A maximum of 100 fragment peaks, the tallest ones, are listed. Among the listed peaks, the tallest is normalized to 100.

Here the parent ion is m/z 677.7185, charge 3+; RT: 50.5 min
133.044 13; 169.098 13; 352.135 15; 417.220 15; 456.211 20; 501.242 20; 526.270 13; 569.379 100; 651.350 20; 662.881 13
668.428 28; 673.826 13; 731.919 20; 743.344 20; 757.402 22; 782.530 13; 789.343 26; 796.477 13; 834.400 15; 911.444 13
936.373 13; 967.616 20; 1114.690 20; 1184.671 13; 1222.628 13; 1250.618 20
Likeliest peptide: YSHLSSNKFSVLVPLLAR (fairly confident, 90%)
Mods: none
Chemical formula: C94H151N25O25
Monoisotopic mass: 2030.1313 Da
Error: +1.2 ppm
Share of listed intensity explained: 47%
Backbone bonds with an ion: 7 of 17
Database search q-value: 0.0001
From protein: Peroxisomal coenzyme A diphosphatase NUDT7 (Nudt7, Q99P30)
Residues: 32-49
Observed mass: 2030.134 Da
Order not shown by the fragments: Y1-L4, S5-N7, S10-V11, P14-R18
Ions assigned: 569.379 = y5; 668.428 = y6; 967.616 = y9; 1114.690 = y10; 501.242 = b4; 789.343 = b7; 1250.618 = b11; 673.826 = b12-NH3²⁺

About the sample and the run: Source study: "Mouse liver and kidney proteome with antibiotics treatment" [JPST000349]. Organism of origin: Mus musculus. Sample details: material: liver. The peptides result from digestion with trypsin. Which instrument? TripleTOF 5600.